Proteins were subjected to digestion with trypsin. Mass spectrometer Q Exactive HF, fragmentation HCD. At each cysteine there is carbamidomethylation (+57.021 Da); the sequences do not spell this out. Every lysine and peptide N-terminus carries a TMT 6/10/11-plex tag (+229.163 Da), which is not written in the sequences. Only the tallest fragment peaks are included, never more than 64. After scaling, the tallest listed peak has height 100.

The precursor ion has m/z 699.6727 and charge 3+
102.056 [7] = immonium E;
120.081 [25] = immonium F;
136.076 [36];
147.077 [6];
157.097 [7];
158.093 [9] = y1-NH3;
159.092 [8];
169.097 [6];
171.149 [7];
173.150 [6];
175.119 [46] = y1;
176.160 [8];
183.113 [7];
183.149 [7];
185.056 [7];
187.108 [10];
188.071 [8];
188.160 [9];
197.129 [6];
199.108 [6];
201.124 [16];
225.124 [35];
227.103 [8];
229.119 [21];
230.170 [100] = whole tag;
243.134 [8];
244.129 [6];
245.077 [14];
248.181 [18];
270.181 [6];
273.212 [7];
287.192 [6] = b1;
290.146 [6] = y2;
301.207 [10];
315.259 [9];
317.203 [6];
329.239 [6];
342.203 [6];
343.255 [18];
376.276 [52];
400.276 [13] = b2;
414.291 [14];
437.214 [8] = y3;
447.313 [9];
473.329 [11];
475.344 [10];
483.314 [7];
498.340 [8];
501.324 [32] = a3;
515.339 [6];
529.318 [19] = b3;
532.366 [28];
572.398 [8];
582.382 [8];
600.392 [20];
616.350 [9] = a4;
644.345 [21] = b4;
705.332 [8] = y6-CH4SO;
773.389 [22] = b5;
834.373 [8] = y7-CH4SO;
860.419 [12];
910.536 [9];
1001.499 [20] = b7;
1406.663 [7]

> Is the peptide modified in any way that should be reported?
Yes. Present: oxidation on M12.

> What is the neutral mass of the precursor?
The expression (m/z − 1.00728) × 3 evaluates to 2095.996 Da.

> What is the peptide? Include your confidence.
GLEDELDVVEGM[+15.9949]QFDR
Estimated confidence: 99%

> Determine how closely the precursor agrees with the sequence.
Computed m/z 699.6718, giving +1.3 ppm error.